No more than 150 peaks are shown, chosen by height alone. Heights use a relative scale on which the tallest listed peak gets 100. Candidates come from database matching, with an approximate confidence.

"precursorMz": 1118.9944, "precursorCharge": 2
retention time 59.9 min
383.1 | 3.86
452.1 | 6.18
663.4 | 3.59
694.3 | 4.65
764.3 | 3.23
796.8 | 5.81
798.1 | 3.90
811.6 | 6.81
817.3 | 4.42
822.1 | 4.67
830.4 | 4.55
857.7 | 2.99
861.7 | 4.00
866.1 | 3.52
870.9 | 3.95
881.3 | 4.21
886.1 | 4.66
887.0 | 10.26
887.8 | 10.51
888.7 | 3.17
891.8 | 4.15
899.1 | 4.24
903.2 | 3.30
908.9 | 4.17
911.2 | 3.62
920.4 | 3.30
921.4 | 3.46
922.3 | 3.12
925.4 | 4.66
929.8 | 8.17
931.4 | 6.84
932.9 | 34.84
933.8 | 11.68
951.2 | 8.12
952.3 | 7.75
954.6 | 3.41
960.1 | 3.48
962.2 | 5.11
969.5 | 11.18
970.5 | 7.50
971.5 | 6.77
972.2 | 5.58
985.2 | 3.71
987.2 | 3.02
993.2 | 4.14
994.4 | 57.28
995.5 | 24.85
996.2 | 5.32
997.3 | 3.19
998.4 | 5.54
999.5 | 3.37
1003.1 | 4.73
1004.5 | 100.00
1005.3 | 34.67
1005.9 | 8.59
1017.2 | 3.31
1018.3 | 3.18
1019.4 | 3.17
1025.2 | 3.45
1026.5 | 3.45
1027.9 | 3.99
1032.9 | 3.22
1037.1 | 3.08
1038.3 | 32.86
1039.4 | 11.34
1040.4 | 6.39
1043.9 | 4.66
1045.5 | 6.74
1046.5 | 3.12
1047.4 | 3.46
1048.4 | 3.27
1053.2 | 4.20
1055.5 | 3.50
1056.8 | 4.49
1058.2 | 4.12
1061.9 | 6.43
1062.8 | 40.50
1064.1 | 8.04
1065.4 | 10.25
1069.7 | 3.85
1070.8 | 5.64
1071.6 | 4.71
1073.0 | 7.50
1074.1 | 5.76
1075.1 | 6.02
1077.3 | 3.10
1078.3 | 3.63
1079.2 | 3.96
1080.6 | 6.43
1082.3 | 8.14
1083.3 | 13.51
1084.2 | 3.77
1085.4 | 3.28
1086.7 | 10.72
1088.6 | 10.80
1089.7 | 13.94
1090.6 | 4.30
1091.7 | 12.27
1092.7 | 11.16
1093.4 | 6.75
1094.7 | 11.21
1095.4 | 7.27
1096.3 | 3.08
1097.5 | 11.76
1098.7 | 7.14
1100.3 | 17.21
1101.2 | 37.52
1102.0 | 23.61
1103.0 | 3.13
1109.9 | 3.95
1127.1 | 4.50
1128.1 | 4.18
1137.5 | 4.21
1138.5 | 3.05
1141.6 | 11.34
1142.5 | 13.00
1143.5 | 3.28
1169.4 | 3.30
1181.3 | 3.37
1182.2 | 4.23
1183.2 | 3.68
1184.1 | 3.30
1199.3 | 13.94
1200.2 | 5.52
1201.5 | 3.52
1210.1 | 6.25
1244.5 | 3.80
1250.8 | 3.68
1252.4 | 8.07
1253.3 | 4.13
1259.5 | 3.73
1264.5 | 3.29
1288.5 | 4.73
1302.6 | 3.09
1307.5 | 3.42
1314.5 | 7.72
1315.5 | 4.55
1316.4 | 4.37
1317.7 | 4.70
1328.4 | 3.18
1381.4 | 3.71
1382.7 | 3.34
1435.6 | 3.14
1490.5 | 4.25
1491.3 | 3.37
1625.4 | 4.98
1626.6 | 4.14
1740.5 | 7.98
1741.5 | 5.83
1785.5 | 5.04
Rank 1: DNPGLDDEEDVSEQELGTFK - 99%
Modified residues: none
Chemical formula: C93H141N23O41
Precursor error: +3.9 ppm
Share of listed intensity explained: 23%
Backbone bonds with an ion: 8 of 19
Order not fixed by the main ion series: D1-N2, P3-L5, D6-E9, E13-Q14, E15-L16, G17-K20
Ions assigned:
m/z 452.1: y_4
m/z 694.3: y_6
m/z 951.2: y_8
m/z 985.2: b_9
m/z 1004.5: y_18++
m/z 1038.3: y_9
m/z 1039.4: y_9 isotope
m/z 1082.3: b_10-H2O
m/z 1083.3: b_10-NH3
m/z 1084.2: b_10-NH3 isotope
m/z 1100.3: b_10
m/z 1137.5: y_10
m/z 1138.5: y_10 isotope
m/z 1181.3: b_11-H2O
m/z 1199.3: b_11
m/z 1200.2: b_11 isotope
m/z 1252.4: y_11
m/z 1253.3: y_11 isotope
m/z 1740.5: y_15
m/z 1741.5: y_15 isotope
m/z 1785.5: b_16

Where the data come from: The protease used was trypsin. Fragmentation technique: CID. The fragment scans are low resolution (about ±0.5 m/z).